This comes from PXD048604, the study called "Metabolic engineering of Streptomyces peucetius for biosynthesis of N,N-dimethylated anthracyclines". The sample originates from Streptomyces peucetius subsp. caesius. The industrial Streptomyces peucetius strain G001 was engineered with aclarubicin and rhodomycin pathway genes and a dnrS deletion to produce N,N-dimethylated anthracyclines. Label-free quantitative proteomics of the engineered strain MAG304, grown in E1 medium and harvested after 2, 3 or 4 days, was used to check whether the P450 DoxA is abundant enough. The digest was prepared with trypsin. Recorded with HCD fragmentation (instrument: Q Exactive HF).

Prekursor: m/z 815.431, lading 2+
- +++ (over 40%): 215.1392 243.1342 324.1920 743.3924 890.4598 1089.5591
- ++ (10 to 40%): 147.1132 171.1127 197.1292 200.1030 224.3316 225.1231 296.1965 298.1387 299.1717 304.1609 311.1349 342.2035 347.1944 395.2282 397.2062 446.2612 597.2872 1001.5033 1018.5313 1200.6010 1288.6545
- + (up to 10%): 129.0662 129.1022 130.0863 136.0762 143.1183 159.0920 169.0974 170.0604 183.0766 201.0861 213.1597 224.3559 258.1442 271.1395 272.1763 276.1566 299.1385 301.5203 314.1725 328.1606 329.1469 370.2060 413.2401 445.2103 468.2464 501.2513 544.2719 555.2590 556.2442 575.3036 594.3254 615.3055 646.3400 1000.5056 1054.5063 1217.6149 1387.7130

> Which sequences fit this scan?
EIVAQAQFPAEVAEK - near certain

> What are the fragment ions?
mz,ion
743.3924,y7
215.1392,a2
243.1342,b2
1089.5591,y10
890.4598,y8
324.1920,b3-H2O
200.1030,int. AQ
347.1944,y3
342.2035,b3
299.1717,int. VAQ
1001.5033,y9-NH3
446.2612,y4
171.1127,int. VA
298.1387,int. PAE
1288.6545,y12
1018.5313,y9
1200.6010,y11-NH3
397.2062,int. PAEV
597.2872,int. PAEVAE
225.1231,b2-H2O
395.2282,b4-H2O
147.1132,y1
575.3036,y5
183.0766,int. AE-H2O
468.2464,int. PAEVA
594.3254,b6-H2O
258.1442,y2-H2O
413.2401,b4
1217.6149,y11
201.0861,int. AE
271.1395,int. AQA
370.2060,int. VAQA
129.1022,y1-H2O
1387.7130,y13
143.1183,int. VA-CO
276.1566,y2
1000.5056,y9-H2O
130.0863,y1-NH3
213.1597,int. IV
328.1606,int. QAQ
169.0974,int. PA
501.2513,y9-NH3^2
445.2103,int. FPAE
646.3400,y6

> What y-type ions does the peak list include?
y1, y2, y3, y4, y5, y6, y7, y8, y9, y10, y11, y12 and y13.

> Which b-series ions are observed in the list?
b2, b3 and b4.